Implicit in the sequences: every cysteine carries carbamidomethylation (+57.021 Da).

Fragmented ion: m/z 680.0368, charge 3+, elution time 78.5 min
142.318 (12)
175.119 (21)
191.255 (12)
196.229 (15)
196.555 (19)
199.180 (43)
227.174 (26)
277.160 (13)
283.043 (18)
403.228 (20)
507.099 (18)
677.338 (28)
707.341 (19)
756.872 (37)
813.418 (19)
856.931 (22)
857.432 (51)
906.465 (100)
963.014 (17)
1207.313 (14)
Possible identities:
1) ILVSLVQGAREEGPADVER (0.90)
PTMs: none; Matched intensity: 62%; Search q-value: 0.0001; Measured neutral mass: 2037.089 Da; Stretches of unproven order: Q7-D16, V17-E18
Fragment assignments: 175.119 (y1); 199.180 (a2); 227.174 (b2); 403.228 (y3); 707.341 (y13^2+); 756.872 (y14^2+); 813.418 (y15^2+); 856.931 (y16^2+); 906.465 (y17^2+); 963.014 (y18^2+)

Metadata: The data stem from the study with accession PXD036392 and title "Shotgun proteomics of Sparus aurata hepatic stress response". The sample was prepared from Sparus aurata. Recorded for this sample: material: liver; trial: overcrowding; time: 54 days. Protease for the digest: trypsin. Tandem mass spectra were obtained on Q Exactive.